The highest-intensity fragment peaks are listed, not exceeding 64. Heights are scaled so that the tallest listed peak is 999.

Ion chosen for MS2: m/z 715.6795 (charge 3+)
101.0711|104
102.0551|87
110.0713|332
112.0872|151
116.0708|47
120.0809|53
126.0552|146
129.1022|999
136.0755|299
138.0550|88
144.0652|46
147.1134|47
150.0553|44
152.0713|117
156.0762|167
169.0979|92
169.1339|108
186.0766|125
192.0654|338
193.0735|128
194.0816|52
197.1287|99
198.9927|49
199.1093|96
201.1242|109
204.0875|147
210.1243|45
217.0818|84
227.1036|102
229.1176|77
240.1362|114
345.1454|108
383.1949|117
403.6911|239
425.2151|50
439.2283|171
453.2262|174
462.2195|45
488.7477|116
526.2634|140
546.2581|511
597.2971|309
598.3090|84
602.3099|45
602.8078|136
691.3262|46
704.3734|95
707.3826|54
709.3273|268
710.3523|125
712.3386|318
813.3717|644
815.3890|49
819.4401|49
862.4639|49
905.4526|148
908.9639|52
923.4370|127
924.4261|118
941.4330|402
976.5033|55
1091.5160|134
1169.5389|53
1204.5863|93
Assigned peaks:
y7	813.3717
b11^2+	546.2581
y8	941.4330
imm H	110.0713
y6	712.3386
y5	597.2971
imm Y	136.0755
b7	709.3273
b8^2+	403.6911
b9^2+	453.2262
imm R-NH3	112.0872
b9	905.4526
y4	526.2634
b12^2+	602.8078
b11	1091.5160
y8-H2O	923.4370
y13-NH3^2+	710.3523
internal DAPV	383.1949
b10^2+	488.7477
internal DL-CO	201.1242
internal PV-CO	169.1339
imm Q	101.0711
internal PV	197.1287
b12	1204.5863
internal AP	169.0979
internal TD	217.0818
internal DL	229.1176
b10	976.5033
y10	1169.5389
y3	425.2151
b7-H2O	691.3262
y8-H2O^2+	462.2195
Shortlist:
- DAKHADAPVADLQTDATSRY (prob. 99%)
PTMs: none | Explained intensity: 59% | Backbone bonds with an ion: 11 of 19 | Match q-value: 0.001 | From protein: Keratin-associated protein 19-2-like isoform X1 (LOC103514844, A0A1S4EIP7) | Location: 31-50 | Residues whose order the peaks leave open: D1-A7, S18-Y20

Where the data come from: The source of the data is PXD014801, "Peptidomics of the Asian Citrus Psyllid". Organism of origin: Diaphorina citri. The samples were not digested with a protease. The mass spectrometer was Orbitrap Fusion Lumos.